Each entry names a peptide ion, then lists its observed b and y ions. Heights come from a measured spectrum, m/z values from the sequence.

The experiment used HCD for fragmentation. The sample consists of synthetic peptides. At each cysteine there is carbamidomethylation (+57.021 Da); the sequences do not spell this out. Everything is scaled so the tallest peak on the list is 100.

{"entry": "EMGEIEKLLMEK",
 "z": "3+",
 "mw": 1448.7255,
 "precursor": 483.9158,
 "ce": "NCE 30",
 "mz_array": [147.113,260.644,261.090,276.155,318.112,381.233,407.196,445.754,502.296,520.280,566.818,595.328,633.364,660.849,761.459,890.502,1003.586,1043.544],
 "intensity_array": [15,1,3,12,2,6,22,6,38,20,5,100,16,8,16,17,7,2],
 "ann": ["y1","y4^2","b2","y2","b3","y6^2","y3","y7^2","y8^2","y4","y9^2","y10^2","y5","y11^2","y6","y7","y8","b9"]}

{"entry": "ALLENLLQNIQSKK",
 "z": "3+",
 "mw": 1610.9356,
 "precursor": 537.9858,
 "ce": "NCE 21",
 "mz_array": [185.128,298.213,479.788,593.351,657.872,714.414,770.956],
 "intensity_array": [15,2,1,5,21,100,3],
 "ann": ["b2","b3","y8^2","y10^2","y11^2","y12^2","y13^2"]}

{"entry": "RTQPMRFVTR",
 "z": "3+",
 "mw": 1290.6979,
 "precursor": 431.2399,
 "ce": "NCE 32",
 "mz_array": [175.119,258.156,276.167,375.235,385.708,386.215,453.753,459.242,508.777,517.782,522.303,559.300,568.306,614.308],
 "intensity_array": [100,8,9,13,17,56,19,9,12,11,27,11,36,8],
 "ann": ["y1","b2","y2","y3","b6^2","b3","y7^2","b7^2","b8^2","y8^2","y4","b9^2","y9^2","b5"]}

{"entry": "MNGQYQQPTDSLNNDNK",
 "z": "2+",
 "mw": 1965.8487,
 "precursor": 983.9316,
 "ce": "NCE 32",
 "mz_array": [147.113,246.091,261.156,303.112,376.183,431.171,490.226,594.234,604.269,717.353,722.293,804.385,850.351,1020.459,1117.512,1245.571,1373.629,1536.693],
 "intensity_array": [3,12,14,15,5,14,13,8,23,8,7,20,8,7,100,8,5,9],
 "ann": ["y1","b2","y2","b3","y3","b4","y4","b5","y5","y6","b6","y7","b7","y9","y10","y11","y12","y13"]}

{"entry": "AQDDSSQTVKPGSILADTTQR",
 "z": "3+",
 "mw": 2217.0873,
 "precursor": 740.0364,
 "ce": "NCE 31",
 "mz_array": [175.119,200.103,315.130,404.225,430.157,505.273,517.189,579.809,620.300,643.857,691.337,693.391,743.915,804.421,807.944,851.460,894.976,917.505,952.490,1004.537,1010.003,1061.559,1158.611,1286.706,1385.775,1486.822],
 "intensity_array": [6,34,9,3,4,29,2,12,15,29,32,3,7,27,3,9,12,5,10,5,39,9,100,19,4,4],
 "ann": ["y1","b2","b3","y3","b4","y4","b5","y11^2","y5","y12^2","y6","y13^2","y14^2","y7","y15^2","y16^2","y17^2","y8","y18^2","y9","y19^2","y10","y11","y12","y13","y14"]}

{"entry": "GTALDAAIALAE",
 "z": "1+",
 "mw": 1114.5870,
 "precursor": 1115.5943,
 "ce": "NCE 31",
 "mz_array": [230.114,343.198,458.225,529.262,600.299,713.383,784.420],
 "intensity_array": [14,20,25,38,100,45,60],
 "ann": ["b3","b4","b5","b6","b7","b8","b9"]}

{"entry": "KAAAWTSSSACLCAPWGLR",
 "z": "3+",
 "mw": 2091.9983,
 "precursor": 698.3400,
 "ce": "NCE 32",
 "mz_array": [175.119,271.176,288.203,314.682,342.214,345.224,350.200,430.216,481.241,528.293,531.304,561.256,628.357,699.394,716.373,803.405,859.424,890.437,947.440,961.474,972.508,1121.504,1132.539,1203.576,1234.589,1465.656],
 "intensity_array": [10,3,1,27,6,11,4,3,3,11,12,4,100,49,5,6,90,8,1,18,27,16,13,3,6,1],
 "ann": ["y1","b3","y2","y5^2","b4","y3","y6^2","y7^2","b10^2","b5","y4","b11^2","y5","y6","b7","b8","y7","b9","y17^2","b10","y8","b11","y9","y10","b12","b14"]}

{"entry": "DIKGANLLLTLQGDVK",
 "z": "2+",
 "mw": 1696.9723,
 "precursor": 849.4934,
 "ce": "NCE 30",
 "mz_array": [147.113,229.118,246.181,414.235,418.230,546.288,599.315,659.372,669.393,712.399,735.438,760.420,791.980,825.483,873.504,938.567,986.588,1039.615,1099.672,1469.869],
 "intensity_array": [9,9,16,3,21,18,12,24,5,14,100,50,8,20,61,13,67,4,64,6],
 "ann": ["y1","b2","y2","b4","y4","y5","b6","y6","b13^2","b7","y14^2","y7","y15^2","b8","y8","b9","y9","b10","y10","y14"]}

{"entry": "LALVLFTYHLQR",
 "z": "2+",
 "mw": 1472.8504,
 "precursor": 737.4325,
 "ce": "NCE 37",
 "mz_array": [175.119,185.128,298.213,303.178,397.281,409.219,416.262,482.754,539.296,553.320,716.384,817.432,964.500,1077.584,1176.652,1289.736],
 "intensity_array": [21,100,74,12,15,6,12,5,3,25,23,43,74,84,29,6],
 "ann": ["y1","b2","b3","y2","b4","y6^2","y3","y7^2","y8^2","y4","y5","y6","y7","y8","y9","y10"]}

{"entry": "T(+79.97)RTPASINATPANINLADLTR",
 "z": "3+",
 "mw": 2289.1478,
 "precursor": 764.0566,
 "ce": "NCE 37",
 "mz_array": [175.119,276.167,389.251,439.170,461.213,496.732,504.278,575.315,599.333,607.260,688.399,802.442,807.376,915.526,921.419,992.456,1029.569,1093.504,1100.606,1197.659,1298.706],
 "intensity_array": [21,5,30,29,6,17,9,24,12,17,18,61,9,22,22,13,32,8,19,100,5],
 "ann": ["y1","y2","y3","b3","b8^2","b9^2","y4","y5","y11^2","b5","y6","y7","b7","y8","b8","b9","y9","b10","y10","y11","y12"]}

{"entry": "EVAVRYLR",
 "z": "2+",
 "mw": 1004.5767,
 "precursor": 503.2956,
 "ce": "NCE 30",
 "mz_array": [175.119,229.118,288.203,300.155,304.187,353.722,389.240,438.774,451.266,555.325,607.367,706.436,718.388,777.473,831.472],
 "intensity_array": [78,24,7,12,3,5,17,100,23,8,3,3,11,10,30],
 "ann": ["y1","b2","y2","b3","y4^2","y5^2","y6^2","y7^2","y3","b5","y4","y5","b6","y6","b7"]}